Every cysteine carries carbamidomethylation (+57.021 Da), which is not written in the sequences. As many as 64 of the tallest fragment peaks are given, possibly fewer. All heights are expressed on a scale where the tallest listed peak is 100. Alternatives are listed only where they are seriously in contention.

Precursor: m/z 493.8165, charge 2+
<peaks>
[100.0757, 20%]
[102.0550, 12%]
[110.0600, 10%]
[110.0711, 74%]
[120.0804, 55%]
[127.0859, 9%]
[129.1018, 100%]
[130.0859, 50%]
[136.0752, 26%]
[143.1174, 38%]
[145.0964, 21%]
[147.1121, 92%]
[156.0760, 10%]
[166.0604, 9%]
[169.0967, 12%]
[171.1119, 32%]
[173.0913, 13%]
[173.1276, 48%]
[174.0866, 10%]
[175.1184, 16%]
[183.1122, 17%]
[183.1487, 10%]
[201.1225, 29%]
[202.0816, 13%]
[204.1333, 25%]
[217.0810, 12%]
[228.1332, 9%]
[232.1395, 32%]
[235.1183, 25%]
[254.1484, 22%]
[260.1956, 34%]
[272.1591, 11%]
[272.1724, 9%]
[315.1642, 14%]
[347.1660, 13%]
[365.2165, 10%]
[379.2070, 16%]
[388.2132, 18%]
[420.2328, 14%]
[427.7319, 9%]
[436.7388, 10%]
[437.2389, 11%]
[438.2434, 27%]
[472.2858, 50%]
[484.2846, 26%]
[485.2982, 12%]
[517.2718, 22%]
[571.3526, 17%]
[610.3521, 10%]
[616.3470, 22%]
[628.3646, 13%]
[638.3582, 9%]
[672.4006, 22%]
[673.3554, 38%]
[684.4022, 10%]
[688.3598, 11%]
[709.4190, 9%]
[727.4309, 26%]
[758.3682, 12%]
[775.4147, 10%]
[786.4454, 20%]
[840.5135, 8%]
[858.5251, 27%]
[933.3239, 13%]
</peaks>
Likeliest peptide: KGDILTVIK [high, 98%]
Molecular formula: C45H83N11O13 | Monoisotopic mass: 985.6172 Da | Explained intensity: 27% | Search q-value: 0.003 | Protein: Crk-like protein isoform X1 (LOC116308624, A0A6P8J5J2) | Residues whose order the peaks leave open: G2-T6
Annotated peaks: 129.1018 y1-H2O+; 130.0859 y1-NH3+; 147.1121 y1+; 169.0967 b2-NH3+; 260.1956 y2+; 485.2982 precursor-NH3++; 610.3521 b6-H2O+; 628.3646 b6+; 709.4190 b7-H2O+; 727.4309 b7+; 840.5135 b8+; 858.5251 y8+

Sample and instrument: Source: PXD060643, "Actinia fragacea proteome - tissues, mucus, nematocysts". The material is from Actinia fragacea. Proteolytic enzyme: trypsin. Instrument used: Q Exactive HF.